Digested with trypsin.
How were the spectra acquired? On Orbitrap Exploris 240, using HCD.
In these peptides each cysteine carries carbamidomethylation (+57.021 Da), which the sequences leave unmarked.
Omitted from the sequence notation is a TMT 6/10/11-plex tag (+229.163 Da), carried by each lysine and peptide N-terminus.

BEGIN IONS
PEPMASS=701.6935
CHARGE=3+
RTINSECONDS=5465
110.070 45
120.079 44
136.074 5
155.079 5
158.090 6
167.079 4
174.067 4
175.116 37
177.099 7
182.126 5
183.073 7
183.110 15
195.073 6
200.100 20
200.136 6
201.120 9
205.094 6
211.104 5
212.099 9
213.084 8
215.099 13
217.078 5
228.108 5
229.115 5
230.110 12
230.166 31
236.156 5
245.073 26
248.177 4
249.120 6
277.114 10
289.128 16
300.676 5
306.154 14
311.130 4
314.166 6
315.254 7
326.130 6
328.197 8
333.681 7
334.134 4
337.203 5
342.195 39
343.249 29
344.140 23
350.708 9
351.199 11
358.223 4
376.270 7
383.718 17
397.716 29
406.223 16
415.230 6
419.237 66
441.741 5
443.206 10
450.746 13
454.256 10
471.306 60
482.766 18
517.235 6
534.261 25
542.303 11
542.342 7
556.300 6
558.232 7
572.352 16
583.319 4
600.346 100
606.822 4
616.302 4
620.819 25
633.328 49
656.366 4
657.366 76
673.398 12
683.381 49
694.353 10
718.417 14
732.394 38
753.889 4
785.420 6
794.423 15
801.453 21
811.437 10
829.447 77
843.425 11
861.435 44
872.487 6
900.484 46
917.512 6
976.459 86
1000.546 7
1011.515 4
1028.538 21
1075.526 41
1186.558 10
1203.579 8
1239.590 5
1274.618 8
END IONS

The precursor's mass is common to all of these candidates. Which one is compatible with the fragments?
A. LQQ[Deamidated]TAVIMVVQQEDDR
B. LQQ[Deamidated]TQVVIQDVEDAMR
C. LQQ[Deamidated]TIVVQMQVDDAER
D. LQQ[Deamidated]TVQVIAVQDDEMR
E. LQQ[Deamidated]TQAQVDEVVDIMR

Answer: E

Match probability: 0.99
Labelled peaks: [(158.090, "y1-NH3"), (175.116, "y1"), (200.100, "int(QA)"), (201.120, "int(EV-CO)"), (211.104, "int(EV-H2O)"), (212.099, "int(TQ-H2O)"), (215.099, "int(VD)"), (217.078, "int(DE-CO)"), (229.115, "int(EV)"), (230.110, "int(TQ)"), (230.166, "cleaved tag"), (245.073, "int(DE)"), (289.128, "y2-NH3"), (306.154, "y2"), (314.166, "int(VVD)"), (315.254, "a1"), (326.130, "int(VDE-H2O)"), (343.249, "b1"), (344.140, "int(VDE)"), (419.237, "y3"), (443.206, "int(VDEV)"), (471.306, "b2"), (517.235, "y4-NH3"), (534.261, "y4"), (572.352, "a3"), (583.319, "b3-NH3"), (600.346, "b3"), (616.302, "y5-NH3"), (633.328, "y5"), (683.381, "b4-H2O"), (732.394, "y6"), (801.453, "a5"), (811.437, "b5-H2O"), (829.447, "b5"), (843.425, "y7-H2O"), (861.435, "y7"), (872.487, "a6"), (900.484, "b6"), (976.459, "y8"), (1000.546, "a7"), (1011.515, "b7-NH3"), (1028.538, "b7"), (1075.526, "y9"), (1186.558, "y10-NH3"), (1203.579, "y10"), (1274.618, "y11")]